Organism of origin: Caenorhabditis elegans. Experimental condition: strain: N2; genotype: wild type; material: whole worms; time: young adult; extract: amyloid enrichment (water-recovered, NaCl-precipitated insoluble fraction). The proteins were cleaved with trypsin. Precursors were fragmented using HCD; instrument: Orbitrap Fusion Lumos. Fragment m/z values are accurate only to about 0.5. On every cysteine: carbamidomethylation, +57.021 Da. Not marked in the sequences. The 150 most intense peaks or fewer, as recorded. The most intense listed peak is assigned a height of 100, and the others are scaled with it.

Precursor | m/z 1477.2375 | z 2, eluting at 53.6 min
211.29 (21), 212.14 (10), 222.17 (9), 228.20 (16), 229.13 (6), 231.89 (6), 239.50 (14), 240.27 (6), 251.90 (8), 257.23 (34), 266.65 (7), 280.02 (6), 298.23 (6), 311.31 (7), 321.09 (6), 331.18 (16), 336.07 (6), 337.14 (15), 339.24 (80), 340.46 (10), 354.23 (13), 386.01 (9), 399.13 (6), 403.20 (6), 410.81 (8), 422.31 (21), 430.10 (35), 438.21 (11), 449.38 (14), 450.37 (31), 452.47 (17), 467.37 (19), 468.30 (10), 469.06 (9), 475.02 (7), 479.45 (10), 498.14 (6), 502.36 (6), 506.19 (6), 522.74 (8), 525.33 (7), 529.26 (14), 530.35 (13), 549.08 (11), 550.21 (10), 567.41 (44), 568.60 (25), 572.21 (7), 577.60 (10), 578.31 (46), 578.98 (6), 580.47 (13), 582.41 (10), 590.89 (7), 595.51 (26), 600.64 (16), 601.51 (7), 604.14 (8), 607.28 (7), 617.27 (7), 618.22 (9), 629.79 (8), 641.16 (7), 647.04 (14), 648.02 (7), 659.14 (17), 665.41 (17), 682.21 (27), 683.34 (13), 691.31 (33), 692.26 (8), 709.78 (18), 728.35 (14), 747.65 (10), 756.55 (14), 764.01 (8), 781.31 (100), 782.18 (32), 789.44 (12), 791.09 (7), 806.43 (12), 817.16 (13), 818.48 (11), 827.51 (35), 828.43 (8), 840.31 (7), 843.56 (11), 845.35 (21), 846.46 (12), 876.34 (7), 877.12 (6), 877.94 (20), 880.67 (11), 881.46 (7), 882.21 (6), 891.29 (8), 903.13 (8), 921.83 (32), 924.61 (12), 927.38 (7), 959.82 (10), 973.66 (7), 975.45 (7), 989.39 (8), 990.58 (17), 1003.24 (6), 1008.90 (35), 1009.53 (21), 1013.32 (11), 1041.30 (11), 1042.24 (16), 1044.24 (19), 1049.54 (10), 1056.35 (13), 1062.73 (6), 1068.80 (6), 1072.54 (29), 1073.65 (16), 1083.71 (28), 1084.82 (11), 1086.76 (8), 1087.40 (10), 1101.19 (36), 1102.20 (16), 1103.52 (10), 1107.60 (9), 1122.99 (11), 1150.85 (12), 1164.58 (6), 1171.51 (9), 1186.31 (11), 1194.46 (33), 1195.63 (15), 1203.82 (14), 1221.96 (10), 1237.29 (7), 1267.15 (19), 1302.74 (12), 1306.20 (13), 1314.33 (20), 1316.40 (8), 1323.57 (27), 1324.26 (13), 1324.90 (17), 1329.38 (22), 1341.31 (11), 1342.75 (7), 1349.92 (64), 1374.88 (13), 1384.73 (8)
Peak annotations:
y7	781.31
y10 +VKV	1107.60
y11 +S	1194.46
y12 +E	1323.57
b2 +QQ	257.23
b3 +P	354.23
b4 +L	467.37
b9	1101.19
b12 +PVS	1384.73
b3-H2O	336.07
b3-NH3	337.14
b5-NH3	578.31
b6-NH3	691.31
b7-NH3	806.43
b6-NH3 isotope	692.26
y7 isotope	782.18
b9 isotope	1102.20
y11 isotope	1195.63
Sequence: QQPLQLDDYPVSFVESVKVPTACVAY
Match confidence: 99%
Mass error: +0.9 ppm; Matched intensity: 21%; Taxon: Caenorhabditis elegans; Precursor neutral mass: 2952.460 Da